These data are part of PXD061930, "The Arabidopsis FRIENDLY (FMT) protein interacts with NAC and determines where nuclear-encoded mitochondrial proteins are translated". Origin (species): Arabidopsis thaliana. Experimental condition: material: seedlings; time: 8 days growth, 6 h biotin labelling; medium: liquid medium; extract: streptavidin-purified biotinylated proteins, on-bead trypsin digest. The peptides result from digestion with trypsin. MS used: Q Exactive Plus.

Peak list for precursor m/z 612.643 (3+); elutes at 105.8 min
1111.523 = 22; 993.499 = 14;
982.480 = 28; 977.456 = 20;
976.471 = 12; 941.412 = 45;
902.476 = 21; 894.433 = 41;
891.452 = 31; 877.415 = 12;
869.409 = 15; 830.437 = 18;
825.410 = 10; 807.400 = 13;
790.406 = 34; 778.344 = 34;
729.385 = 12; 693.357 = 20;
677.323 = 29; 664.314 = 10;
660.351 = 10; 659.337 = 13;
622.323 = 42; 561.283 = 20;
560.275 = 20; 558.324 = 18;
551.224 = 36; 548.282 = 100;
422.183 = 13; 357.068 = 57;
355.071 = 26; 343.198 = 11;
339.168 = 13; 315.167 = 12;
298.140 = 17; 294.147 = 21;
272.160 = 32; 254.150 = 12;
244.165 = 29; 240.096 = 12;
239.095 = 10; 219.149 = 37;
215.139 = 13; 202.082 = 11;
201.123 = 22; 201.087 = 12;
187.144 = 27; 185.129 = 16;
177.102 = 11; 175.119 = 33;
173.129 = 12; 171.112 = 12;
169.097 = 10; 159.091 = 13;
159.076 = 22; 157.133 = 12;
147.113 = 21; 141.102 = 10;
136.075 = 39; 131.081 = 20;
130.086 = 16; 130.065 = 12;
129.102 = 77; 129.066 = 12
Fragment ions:
129.10 y1-H2O
130.09 y1-NH3
131.08 a2
147.11 y1
159.08 b2
244.17 a3
254.15 b3-H2O
272.16 b3
294.15 y2
343.20 b4
558.32 y6-CH4SO
622.32 y6
693.36 y7
807.40 y8
825.41 b9-H2O
830.44 y9-CH4SO
877.42 y9-NH3
894.43 y9
976.47 y10-NH3
993.50 y10
Best hit: SAIAAAEQTVSNAGSAIM[Oxidation]K, very high
Formula: C75H130N22O29S; Calculated mass: 1834.9095 Da; Explained intensity: 32%; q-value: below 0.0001